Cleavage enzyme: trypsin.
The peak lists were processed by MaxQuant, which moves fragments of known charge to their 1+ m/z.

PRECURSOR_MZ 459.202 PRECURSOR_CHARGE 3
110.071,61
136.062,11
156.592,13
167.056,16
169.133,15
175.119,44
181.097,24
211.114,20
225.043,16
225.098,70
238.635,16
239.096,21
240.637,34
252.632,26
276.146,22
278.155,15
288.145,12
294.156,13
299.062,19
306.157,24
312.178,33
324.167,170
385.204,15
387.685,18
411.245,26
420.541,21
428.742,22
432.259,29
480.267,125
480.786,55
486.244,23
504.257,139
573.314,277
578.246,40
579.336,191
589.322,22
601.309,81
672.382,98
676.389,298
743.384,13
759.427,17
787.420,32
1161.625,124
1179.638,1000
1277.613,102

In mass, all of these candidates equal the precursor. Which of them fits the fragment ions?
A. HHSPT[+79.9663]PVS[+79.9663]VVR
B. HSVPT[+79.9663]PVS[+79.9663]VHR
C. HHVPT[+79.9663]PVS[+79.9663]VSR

B, i.e. HSVPT[+79.9663]PVS[+79.9663]VHR. How many b and y ions match? 1 for A, 9 for B and 1 for C.

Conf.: near certain
Annotated peaks:
immonium H: 110.071
y(2)^2: 156.592
y(1): 175.119
b(4)^2: 211.114
b(2): 225.098
y(4)-98^2: 240.637
b(5)-98^2: 252.632
b(3)-18: 306.157
y(2): 312.178
b(3): 324.167
y(6)^2: 387.685
y(3): 411.245
y(4)-98: 480.267
b(5)-98: 504.257
y(4): 578.246
y(5)-98: 579.336
b(6)-98: 601.309
y(6)-98: 676.389